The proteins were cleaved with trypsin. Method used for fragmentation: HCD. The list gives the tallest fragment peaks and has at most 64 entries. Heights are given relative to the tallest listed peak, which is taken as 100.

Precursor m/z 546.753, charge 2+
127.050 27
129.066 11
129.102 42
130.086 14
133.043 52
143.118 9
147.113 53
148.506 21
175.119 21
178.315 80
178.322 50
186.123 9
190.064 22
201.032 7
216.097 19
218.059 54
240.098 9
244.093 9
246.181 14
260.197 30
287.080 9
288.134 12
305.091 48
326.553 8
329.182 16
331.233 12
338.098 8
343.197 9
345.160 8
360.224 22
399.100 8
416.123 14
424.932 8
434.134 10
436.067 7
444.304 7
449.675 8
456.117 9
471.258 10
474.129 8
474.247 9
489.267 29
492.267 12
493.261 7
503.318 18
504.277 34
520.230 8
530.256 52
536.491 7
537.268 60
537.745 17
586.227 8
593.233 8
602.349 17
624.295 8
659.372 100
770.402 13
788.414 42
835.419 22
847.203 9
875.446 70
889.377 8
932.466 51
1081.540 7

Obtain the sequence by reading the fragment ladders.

The precursor is at m/z 546.753, its charge is 2+, and its neutral mass is 1091.491 Da.

Start at 19.018 (water plus a proton) and follow the y series from the C-terminus:
y1 147.113: +128.095 = K
y2 246.181: +99.068 = V
y3 360.224: +114.043 = N
y4 489.267: +129.043 = E
y5 602.349: +113.082 = L/I
y6 659.372: +57.023 = G
y7 788.414: +129.042 = E
y8 875.446: +87.032 = S
y9 932.466: +57.020 = G
Remainder from the last y ion to MH+: 160.03 = C(+57.02)

The b-ion series, read from the N-terminus, with a start of 1.007 (one proton):
b2 218.059: +217.052 = a gap that may be C(+57.02) + G (this step gives no order)
b3 305.091: +87.032 = S
b4 434.134: +129.043 = E

Record: peptide C[Carbamidomethyl]GSEGLENVK, matched; mass 1091.492 Da, calculated. The steps do not tell L from I, so the letters chosen there are not shown by the ladders.

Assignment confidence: confident
Fragment ions: 147.113: y_1+; 246.181: y_2+; 360.224: y_3+; 489.267: y_4+; 602.349: y_5+; 659.372: y_6+; 788.414: y_7+; 875.446: y_8+; 932.466: y_9+; 218.059: b_2+; 305.091: b_3+; 434.134: b_4+; 129.102: y_1-H2O+; 130.086: y_1-NH3+; 343.197: y_3-NH3+; 471.258: y_4-H2O+; 770.402: y_7-H2O+; 287.080: b_3-H2O+; 416.123: b_4-H2O+; 586.227: b_6-H2O+; 133.043: a_1+; 190.064: a_2+; 537.745: prec-H2O++; 216.097: internal-EN-CO; 244.093: internal-EN